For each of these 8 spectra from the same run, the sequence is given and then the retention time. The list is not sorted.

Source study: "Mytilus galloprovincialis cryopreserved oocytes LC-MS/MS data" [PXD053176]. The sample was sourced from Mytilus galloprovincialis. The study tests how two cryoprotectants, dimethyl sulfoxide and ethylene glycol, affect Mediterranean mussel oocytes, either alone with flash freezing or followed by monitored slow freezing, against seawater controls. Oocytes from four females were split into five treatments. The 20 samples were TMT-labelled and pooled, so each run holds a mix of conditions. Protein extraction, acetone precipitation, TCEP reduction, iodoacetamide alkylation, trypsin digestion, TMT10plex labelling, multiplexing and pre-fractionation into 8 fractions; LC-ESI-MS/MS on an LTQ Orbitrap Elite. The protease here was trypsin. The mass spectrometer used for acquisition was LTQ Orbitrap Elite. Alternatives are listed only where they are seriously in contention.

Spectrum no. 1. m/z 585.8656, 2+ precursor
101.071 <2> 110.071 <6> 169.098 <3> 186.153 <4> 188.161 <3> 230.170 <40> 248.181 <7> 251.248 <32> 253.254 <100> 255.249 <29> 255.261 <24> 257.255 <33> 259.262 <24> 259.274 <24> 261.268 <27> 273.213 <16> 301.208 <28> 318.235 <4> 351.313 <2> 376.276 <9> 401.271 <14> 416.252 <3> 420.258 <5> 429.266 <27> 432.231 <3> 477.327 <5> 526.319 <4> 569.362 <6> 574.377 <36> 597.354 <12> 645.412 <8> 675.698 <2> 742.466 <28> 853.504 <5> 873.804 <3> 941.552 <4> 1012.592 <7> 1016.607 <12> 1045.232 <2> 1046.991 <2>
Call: [TMT6plex]-AQPAPTK[TMT6plex]
P(correct): 0.99
Interpreted peaks:
101.071: imm(Q)
230.170: whole tag
273.213: a1
301.208: b1
376.276: y1
401.271: a2
429.266: b2
477.327: y2
526.319: b3
569.362: a4
574.377: y3
597.354: b4
645.412: y4
742.466: y5
853.504: y6-NH3
Retention time: 61.9 min

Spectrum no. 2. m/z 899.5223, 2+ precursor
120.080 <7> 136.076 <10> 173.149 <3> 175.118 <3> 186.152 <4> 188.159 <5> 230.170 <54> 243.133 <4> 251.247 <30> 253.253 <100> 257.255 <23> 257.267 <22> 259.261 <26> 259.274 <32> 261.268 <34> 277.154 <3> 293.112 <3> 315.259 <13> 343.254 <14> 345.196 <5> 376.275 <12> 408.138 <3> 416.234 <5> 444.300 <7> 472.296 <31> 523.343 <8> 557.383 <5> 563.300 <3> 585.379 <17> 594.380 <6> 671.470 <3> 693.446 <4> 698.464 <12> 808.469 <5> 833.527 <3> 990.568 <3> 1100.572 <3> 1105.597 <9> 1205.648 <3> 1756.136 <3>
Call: [TMT6plex]-IEILYEDVAFK[TMT6plex]
P(correct): 0.99
Interpreted peaks:
120.080: imm(F)
136.076: imm(Y)
230.170: whole tag
315.259: a1
343.254: b1
376.275: y1
408.138: int YED
444.300: a2
472.296: b2
523.343: y2
557.383: a3
585.379: b3
594.380: y3
693.446: y4
698.464: b4
808.469: y5
990.568: b6
1100.572: y7
1105.597: b7
Retention time: 174.9 min

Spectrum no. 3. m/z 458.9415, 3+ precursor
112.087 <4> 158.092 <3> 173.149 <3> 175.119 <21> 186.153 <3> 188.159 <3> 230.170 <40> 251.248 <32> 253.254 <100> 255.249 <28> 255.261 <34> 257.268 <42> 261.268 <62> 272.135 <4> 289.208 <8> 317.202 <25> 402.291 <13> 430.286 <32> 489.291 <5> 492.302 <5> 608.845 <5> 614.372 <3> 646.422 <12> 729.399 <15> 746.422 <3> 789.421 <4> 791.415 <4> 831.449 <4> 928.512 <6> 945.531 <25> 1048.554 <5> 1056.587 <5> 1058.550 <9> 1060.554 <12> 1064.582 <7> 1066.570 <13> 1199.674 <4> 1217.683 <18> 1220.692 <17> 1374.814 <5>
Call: [TMT6plex]-SLPSDK[TMT6plex]NR
P(correct): 0.99
Interpreted peaks:
112.087: imm(R-NH3)
158.092: y1-NH3
175.119: y1
230.170: whole tag
272.135: y2-NH3
289.208: a1
317.202: b1
402.291: a2
430.286: b2
614.372: b4
646.422: y3
729.399: b5
831.449: y5-NH3
928.512: y6-NH3
945.531: y6
1374.814: precursor
Retention time: 61.5 min

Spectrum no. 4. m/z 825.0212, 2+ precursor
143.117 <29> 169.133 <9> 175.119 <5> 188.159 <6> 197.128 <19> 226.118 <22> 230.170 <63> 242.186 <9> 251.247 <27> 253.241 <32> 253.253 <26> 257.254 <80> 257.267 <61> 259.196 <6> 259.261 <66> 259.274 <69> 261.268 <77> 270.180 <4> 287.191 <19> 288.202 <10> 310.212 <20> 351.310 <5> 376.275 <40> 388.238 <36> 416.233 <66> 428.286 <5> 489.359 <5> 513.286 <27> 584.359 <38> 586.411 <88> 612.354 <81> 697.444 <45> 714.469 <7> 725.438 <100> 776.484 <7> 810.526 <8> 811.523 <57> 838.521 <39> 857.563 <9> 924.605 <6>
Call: [TMT6plex]-GEPVLIPQPIK[TMT6plex]
P(correct): 0.99
Interpreted peaks:
169.133: int PV-CO
197.128: int PV
226.118: int PQ
230.170: whole tag
259.196: a1
287.191: b1
310.212: int PVL
376.275: y1
388.238: a2
416.233: b2
489.359: y2
513.286: b3
584.359: a4
586.411: y3
612.354: b4
697.444: y4-NH3
714.469: y4
725.438: b5
810.526: a6
811.523: y5
838.521: b6
924.605: y6
Retention time: 129.8 min

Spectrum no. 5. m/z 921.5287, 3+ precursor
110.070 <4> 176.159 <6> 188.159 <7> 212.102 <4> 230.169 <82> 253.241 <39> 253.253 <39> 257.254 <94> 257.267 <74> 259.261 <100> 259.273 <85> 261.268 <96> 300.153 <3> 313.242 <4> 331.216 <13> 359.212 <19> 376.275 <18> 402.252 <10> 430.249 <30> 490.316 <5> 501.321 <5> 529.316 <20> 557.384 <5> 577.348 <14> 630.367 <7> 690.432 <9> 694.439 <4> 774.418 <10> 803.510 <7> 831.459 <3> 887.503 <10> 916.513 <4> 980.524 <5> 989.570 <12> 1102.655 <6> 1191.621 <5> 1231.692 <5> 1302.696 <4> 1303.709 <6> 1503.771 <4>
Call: [TMT6plex]-EAVTSGLETGK[TMT6plex]EIGELLSNK[TMT6plex]
P(correct): 0.99
Interpreted peaks:
230.169: whole tag
300.153: int GLE
331.216: a1
359.212: b1
376.275: y1
402.252: a2
430.249: b2
490.316: y2
501.321: a3
529.316: b3
577.348: y3
630.367: b4
690.432: y4
774.418: b6
803.510: y5
887.503: b7
980.524: b15 2+
989.570: y7
1102.655: y8
1231.692: y9
Retention time: 160.2 min

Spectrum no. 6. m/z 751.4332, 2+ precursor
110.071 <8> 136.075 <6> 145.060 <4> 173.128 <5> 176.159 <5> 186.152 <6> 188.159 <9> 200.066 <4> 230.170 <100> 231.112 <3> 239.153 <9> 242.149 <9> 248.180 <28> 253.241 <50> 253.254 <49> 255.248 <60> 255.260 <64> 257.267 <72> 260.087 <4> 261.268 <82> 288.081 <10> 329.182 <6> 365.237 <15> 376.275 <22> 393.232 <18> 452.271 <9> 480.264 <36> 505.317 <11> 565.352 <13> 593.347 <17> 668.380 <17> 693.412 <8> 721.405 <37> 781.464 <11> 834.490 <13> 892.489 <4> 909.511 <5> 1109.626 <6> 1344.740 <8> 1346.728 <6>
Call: [TMT6plex]-YSIQLYEK[TMT6plex]
P(correct): 0.99
Interpreted peaks:
136.075: imm(Y)
230.170: whole tag
329.182: int SIQ
365.237: a1
376.275: y1
393.232: b1
452.271: a2
480.264: b2
505.317: y2
565.352: a3
593.347: b3
668.380: y3
693.412: a4
721.405: b4
781.464: y4
834.490: b5
892.489: y5-NH3
Retention time: 120.3 min

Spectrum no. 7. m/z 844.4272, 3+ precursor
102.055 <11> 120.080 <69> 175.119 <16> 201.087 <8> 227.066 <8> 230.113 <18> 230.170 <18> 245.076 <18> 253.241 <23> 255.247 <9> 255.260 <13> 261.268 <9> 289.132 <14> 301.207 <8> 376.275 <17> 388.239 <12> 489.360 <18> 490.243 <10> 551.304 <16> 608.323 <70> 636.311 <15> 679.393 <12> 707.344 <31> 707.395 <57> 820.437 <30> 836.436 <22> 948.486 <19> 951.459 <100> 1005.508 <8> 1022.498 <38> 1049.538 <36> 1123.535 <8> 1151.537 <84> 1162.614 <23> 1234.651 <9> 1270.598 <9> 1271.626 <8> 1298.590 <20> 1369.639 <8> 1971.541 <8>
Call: [TMT6plex]-ASYGVEDAEFAITQLAQTTMR
P(correct): 0.99
Interpreted peaks:
102.055: imm(E)
120.080: imm(F)
175.119: y1
201.087: int AE
227.066: int ED-H2O
230.113: int TQ
230.170: whole tag
245.076: int ED
289.132: y2-NH3
301.207: b1
388.239: b2
490.243: y4-H2O
551.304: b3
608.323: b4
636.311: y5
679.393: a5
707.344: y6
707.395: b5
820.437: y7
836.436: b6
948.486: y8
951.459: b7
1022.498: b8
1049.538: y9
1151.537: b9
1162.614: y10
1298.590: b10
1369.639: b11
Retention time: 193.3 min

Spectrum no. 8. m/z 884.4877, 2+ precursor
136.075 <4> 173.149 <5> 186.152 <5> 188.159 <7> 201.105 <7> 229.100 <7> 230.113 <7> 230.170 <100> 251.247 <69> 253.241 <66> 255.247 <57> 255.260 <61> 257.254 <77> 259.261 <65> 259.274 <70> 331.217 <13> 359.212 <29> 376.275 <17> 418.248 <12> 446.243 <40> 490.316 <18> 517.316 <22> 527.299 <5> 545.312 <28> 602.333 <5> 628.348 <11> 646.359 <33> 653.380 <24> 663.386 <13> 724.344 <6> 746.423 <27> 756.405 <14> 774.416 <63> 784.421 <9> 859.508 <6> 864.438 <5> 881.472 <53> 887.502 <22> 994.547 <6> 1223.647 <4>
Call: [TMT6plex]-ESVTQLPMYNK[TMT6plex]
P(correct): 0.99
Interpreted peaks:
136.075: imm(Y)
230.170: whole tag
331.217: a1
359.212: b1
376.275: y1
418.248: a2
446.243: b2
490.316: y2
517.316: a3
527.299: b3-H2O
545.312: b3
628.348: b4-H2O
646.359: b4
653.380: y3
746.423: a5
756.405: b5-H2O
774.416: b5
784.421: y4
859.508: a6
864.438: y5-NH3
881.472: y5
887.502: b6
994.547: y6
Retention time: 116.3 min